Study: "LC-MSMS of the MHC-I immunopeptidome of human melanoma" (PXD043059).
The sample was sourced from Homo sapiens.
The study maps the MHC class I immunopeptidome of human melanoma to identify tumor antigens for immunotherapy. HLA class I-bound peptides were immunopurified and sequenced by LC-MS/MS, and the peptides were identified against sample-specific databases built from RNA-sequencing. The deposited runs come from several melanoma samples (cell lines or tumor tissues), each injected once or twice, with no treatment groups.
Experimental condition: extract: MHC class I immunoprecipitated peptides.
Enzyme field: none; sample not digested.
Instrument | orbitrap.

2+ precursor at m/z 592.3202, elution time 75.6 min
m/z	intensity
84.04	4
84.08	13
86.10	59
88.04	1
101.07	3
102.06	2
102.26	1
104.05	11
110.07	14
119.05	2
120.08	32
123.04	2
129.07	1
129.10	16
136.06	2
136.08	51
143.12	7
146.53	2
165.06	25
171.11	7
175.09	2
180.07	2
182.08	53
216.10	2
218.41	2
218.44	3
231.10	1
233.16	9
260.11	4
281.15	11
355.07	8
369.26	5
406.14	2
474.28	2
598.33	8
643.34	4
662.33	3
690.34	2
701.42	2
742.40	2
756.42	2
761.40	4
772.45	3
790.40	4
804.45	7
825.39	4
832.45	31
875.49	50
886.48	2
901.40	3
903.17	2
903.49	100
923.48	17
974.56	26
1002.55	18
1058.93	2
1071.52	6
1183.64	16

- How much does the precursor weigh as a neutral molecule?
  (m/z − 1.00728) × 2 = 1182.626 Da.

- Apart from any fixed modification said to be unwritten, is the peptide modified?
  No modification to report.

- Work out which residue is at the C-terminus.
  That is tyrosine (Y).

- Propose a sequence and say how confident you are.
  FIGRVAGMAVY
Reliability: 99%
Other contenders: none close

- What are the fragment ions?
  {"182.08": "y1", "281.15": "y2", "923.48": "y9", "474.28": "b4", "701.42": "b7", "832.45": "b8", "903.49": "b9", "233.16": "a2", "875.49": "a9", "1183.64": "precursor", "101.07": "internal AG-28", "129.07": "internal AG", "143.12": "internal IG-28", "171.11": "internal IG", "260.11": "internal AGM", "86.10": "imm. L/I", "104.05": "imm. M", "120.08": "imm. F", "136.08": "imm. Y"}

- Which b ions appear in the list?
  b4, b7, b8 and b9.

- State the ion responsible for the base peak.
  The signal at m/z 903.49 corresponds to b9, namely the first 9 residues (FIGRVAGMA), charge 1+.

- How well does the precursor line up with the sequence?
  Taking 592.3183 as the calculated m/z, the error equals +3.3 ppm.